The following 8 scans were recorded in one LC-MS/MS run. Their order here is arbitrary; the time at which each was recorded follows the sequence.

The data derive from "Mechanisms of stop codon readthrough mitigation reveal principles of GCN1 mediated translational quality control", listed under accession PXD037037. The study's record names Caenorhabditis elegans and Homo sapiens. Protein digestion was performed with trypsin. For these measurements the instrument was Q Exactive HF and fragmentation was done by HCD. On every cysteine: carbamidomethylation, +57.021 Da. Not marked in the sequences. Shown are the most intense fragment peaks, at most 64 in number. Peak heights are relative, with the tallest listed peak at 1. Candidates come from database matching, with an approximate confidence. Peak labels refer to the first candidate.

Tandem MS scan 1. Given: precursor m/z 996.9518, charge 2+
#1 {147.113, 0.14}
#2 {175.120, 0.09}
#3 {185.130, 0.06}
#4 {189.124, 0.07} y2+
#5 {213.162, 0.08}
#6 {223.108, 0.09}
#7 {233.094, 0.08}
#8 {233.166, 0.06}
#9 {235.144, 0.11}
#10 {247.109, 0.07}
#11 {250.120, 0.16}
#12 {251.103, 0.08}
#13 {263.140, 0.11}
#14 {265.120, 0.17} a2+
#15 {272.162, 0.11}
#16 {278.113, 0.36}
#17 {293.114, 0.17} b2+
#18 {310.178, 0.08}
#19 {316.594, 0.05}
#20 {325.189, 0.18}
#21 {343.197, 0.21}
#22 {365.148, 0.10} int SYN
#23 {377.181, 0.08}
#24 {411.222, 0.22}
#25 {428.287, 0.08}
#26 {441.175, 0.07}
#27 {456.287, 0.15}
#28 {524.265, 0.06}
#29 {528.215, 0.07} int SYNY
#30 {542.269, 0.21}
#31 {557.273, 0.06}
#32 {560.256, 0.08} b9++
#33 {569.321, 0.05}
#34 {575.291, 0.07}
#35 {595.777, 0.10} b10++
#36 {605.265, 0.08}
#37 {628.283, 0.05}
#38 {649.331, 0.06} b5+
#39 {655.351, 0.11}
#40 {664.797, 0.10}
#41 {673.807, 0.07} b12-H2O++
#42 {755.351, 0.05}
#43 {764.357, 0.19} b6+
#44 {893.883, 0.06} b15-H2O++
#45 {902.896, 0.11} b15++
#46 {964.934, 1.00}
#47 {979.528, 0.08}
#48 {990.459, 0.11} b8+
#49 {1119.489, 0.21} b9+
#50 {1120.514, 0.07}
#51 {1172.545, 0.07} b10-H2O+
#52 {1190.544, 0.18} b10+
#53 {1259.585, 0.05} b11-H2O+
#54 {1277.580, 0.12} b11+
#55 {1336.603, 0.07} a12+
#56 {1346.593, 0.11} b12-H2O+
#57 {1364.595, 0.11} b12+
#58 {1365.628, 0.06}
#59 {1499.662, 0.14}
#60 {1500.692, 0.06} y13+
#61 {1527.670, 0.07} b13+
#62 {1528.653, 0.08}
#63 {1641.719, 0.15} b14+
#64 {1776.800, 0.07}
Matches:
- EYISRDPEEASSYNYVA | 99%
RT (min): 88.3

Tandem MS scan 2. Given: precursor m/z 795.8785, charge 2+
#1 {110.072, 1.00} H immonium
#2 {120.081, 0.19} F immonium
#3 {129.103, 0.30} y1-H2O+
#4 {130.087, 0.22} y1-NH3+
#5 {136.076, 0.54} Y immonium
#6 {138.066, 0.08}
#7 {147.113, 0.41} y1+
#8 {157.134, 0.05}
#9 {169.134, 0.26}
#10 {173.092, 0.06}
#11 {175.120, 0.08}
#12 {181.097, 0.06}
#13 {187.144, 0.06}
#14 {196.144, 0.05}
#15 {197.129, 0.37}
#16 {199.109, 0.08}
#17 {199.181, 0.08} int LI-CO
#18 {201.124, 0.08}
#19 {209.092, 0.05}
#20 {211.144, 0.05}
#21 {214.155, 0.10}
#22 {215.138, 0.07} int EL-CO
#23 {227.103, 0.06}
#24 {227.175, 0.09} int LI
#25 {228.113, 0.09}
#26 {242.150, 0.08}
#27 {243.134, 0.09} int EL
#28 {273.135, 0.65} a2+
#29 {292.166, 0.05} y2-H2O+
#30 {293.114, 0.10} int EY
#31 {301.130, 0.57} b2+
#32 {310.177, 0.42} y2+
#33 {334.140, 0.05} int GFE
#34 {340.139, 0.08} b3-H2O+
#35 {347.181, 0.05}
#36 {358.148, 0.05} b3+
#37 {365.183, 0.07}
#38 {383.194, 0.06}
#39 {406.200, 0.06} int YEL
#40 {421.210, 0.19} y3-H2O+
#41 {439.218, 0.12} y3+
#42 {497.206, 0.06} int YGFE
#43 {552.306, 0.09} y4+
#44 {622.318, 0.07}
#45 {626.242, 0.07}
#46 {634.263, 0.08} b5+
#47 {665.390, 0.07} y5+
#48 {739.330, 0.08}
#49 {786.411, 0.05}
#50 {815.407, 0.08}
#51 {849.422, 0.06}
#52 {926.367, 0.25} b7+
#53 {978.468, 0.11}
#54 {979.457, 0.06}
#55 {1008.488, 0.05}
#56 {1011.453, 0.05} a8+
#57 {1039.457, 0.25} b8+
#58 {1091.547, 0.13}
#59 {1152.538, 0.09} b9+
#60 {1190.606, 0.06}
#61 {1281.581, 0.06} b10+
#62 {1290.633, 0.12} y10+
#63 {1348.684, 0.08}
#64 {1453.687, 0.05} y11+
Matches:
- HYGFEYELIEYK | 99%
RT (min): 115.2

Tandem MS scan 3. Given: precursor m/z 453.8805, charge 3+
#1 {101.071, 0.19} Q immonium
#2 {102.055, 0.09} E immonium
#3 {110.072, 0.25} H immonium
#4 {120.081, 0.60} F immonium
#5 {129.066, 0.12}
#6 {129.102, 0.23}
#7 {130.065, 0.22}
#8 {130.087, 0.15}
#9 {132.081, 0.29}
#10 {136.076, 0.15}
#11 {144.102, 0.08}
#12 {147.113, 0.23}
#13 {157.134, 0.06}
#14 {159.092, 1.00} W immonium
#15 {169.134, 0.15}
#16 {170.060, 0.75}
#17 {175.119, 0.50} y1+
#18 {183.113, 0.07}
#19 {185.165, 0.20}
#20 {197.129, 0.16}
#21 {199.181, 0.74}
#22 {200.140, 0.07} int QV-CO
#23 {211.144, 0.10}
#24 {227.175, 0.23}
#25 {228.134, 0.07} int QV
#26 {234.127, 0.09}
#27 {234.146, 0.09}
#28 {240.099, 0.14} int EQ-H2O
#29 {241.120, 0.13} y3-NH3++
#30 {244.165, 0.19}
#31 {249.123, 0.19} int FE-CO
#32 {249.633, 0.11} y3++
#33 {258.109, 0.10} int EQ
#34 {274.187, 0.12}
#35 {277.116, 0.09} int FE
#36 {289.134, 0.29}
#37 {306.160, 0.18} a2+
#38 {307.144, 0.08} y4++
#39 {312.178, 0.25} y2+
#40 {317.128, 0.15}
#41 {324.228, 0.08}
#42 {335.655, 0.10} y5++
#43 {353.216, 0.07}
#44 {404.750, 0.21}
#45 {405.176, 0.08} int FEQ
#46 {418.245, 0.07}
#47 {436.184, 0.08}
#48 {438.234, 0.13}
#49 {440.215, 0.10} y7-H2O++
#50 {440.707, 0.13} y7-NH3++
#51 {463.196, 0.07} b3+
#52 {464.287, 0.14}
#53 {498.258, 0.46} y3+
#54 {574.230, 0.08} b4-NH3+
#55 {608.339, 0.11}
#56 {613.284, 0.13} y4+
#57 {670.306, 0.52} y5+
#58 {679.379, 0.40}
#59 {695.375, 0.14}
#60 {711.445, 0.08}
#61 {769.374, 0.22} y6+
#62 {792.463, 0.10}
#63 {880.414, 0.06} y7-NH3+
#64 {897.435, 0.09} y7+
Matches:
- WFEQVGDWHR | 99%
Apparently also in the isolation window: ILAGLGFSK/2 at m/z 453.28, with y1+ 147.113, b2+ 227.175, y2+ 234.146, y4+ 438.234, y6+ 608.339, y7+ 679.379, y8+ 792.463
RT (min): 96.9

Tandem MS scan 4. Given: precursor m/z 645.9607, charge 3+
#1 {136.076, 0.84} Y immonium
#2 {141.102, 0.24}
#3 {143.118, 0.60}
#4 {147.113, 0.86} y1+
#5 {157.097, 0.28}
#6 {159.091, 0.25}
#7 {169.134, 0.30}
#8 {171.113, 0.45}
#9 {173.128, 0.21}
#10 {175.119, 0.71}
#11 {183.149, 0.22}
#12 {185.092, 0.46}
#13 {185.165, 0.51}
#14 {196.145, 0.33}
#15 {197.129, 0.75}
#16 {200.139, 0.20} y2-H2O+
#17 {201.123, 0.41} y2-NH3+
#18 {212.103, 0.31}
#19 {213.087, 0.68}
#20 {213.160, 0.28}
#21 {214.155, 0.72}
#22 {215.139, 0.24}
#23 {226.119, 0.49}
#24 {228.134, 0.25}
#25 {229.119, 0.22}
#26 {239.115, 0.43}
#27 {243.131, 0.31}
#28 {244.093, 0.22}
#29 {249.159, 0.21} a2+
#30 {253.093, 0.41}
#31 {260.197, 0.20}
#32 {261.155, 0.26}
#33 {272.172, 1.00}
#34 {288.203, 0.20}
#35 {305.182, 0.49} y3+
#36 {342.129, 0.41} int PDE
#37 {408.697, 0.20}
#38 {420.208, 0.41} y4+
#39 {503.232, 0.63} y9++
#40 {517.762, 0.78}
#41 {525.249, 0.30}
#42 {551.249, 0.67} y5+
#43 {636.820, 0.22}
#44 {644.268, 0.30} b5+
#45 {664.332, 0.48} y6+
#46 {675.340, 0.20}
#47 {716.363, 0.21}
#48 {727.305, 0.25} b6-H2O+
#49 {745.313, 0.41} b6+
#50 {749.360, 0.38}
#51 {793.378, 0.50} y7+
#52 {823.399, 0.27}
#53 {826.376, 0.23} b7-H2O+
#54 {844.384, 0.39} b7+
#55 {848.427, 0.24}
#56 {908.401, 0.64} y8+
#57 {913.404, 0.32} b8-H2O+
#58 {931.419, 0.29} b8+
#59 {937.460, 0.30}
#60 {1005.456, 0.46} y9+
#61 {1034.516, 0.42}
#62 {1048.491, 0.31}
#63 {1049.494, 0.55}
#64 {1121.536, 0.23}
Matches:
- LYDHDTVSPDELMDSAK | 99%
RT (min): 97.5

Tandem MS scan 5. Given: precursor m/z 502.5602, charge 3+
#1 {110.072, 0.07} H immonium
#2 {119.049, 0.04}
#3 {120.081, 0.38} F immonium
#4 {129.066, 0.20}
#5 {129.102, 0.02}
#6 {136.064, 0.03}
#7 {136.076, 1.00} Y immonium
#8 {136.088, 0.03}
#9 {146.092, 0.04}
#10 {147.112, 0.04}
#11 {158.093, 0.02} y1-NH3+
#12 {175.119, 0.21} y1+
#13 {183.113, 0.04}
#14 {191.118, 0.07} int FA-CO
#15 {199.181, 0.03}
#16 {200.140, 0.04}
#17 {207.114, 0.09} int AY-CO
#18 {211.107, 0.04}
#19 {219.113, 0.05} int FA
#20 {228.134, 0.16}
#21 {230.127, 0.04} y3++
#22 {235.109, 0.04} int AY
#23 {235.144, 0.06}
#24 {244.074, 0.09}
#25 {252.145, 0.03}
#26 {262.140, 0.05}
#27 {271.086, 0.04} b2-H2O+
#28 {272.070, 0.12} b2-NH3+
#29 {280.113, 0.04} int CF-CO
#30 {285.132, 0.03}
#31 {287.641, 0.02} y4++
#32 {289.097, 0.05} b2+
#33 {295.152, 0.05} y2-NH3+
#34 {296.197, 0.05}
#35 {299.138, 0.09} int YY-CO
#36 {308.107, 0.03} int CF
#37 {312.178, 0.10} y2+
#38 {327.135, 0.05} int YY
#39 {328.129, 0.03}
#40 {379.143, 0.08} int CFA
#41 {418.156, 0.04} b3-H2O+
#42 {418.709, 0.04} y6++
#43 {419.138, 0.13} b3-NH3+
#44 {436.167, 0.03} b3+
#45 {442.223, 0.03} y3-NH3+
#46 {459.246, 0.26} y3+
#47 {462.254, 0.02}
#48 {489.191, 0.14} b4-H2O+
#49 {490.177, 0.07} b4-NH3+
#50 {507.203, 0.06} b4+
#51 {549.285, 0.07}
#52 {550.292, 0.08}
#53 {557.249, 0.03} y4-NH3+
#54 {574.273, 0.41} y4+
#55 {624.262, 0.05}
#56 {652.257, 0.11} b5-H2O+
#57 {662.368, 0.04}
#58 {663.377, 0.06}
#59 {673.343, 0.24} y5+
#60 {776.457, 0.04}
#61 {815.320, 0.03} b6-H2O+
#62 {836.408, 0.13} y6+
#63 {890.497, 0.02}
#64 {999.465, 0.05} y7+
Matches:
- QCFAYYVDFHR | 99%
RT (min): 101.0

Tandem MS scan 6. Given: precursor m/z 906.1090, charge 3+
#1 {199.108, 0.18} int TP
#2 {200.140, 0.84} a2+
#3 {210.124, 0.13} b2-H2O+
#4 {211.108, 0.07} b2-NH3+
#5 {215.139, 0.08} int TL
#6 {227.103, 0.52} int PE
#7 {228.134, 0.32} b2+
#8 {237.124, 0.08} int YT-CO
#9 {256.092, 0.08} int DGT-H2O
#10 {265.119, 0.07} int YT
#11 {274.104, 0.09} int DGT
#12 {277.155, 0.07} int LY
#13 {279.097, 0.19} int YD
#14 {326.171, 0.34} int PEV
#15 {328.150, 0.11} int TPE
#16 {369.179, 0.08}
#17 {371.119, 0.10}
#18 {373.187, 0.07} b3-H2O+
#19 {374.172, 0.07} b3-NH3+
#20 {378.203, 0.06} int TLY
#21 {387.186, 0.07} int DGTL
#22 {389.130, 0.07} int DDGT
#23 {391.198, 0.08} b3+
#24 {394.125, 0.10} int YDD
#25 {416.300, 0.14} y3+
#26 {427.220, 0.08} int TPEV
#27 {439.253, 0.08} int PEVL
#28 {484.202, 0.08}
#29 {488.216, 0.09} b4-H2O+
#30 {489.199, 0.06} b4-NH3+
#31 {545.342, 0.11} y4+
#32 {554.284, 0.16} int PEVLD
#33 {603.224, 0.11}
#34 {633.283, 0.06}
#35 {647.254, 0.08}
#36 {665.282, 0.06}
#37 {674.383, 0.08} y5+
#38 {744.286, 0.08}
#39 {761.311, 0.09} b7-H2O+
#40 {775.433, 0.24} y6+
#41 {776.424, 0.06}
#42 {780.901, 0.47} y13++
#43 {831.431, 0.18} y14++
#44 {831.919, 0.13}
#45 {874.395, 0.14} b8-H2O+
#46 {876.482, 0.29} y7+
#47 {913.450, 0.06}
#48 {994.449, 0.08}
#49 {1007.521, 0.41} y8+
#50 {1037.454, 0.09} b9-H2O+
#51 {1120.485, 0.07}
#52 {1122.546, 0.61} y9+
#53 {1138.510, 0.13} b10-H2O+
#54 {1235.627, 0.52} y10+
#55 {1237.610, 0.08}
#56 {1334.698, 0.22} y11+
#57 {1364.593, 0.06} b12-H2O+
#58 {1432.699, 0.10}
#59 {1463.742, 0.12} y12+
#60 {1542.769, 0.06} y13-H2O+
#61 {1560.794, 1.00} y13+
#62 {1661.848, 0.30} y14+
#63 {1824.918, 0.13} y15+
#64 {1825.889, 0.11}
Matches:
- QVYDDGTLYTPEVLDMTTEELRK | 99%
RT (min): 141.2

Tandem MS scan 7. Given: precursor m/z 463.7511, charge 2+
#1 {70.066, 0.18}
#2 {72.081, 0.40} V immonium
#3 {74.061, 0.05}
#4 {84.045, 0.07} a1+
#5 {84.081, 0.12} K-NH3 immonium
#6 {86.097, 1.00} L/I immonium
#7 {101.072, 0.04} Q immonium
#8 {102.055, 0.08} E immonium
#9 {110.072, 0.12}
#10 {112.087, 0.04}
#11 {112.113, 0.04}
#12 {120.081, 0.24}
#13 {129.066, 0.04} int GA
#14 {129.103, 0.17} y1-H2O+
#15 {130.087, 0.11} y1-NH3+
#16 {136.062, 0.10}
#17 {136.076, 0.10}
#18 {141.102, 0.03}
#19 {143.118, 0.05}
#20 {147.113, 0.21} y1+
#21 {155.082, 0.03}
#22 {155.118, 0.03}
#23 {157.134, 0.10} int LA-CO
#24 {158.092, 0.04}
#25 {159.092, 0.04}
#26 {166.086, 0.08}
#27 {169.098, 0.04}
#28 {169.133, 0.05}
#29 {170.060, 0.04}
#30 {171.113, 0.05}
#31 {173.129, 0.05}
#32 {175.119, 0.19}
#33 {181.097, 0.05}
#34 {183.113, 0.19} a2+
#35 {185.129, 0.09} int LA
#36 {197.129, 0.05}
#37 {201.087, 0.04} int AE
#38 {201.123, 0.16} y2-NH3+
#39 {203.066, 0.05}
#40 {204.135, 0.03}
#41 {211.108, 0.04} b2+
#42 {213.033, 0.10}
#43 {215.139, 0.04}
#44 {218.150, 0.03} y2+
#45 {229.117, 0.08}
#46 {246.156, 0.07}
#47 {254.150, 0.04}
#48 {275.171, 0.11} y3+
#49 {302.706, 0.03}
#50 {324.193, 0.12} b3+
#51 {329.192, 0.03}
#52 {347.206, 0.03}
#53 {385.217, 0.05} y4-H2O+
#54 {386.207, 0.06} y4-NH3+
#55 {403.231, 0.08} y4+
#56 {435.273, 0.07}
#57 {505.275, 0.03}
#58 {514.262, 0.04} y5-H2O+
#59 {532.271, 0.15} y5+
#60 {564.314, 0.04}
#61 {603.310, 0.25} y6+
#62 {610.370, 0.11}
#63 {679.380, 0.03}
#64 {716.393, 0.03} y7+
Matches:
- [-17.0265]-QVLAEQGAK | 99%
RT (min): 52.1

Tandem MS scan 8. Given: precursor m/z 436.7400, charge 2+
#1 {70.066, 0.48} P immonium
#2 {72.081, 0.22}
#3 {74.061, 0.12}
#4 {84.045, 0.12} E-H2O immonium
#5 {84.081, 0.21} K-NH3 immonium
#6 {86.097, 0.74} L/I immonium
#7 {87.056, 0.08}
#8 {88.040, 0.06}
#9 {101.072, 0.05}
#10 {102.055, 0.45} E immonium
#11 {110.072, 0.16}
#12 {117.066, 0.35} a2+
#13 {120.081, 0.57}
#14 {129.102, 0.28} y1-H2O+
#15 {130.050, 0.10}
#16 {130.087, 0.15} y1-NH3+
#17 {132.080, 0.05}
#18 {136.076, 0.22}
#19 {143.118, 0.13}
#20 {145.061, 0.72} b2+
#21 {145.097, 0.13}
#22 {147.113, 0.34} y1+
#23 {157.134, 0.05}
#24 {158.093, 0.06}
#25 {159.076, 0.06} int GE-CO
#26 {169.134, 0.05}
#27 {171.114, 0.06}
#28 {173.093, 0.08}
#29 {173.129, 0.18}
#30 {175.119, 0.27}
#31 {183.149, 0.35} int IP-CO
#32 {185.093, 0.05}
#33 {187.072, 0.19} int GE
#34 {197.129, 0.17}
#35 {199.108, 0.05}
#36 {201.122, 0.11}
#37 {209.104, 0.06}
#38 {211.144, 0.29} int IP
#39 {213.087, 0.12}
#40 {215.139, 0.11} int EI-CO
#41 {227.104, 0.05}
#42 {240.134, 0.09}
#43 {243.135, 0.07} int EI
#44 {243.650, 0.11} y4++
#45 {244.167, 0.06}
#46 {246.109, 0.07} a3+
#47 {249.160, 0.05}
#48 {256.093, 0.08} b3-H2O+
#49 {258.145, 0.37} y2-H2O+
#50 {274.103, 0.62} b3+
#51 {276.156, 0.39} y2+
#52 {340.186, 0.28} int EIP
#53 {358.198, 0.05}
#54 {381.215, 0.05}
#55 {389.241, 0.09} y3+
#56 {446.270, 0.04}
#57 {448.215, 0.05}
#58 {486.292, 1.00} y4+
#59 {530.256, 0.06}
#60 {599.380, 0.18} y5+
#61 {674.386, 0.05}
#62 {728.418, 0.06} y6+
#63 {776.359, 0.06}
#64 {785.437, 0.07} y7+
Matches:
- SGEIPIEK | 99%
RT (min): 45.4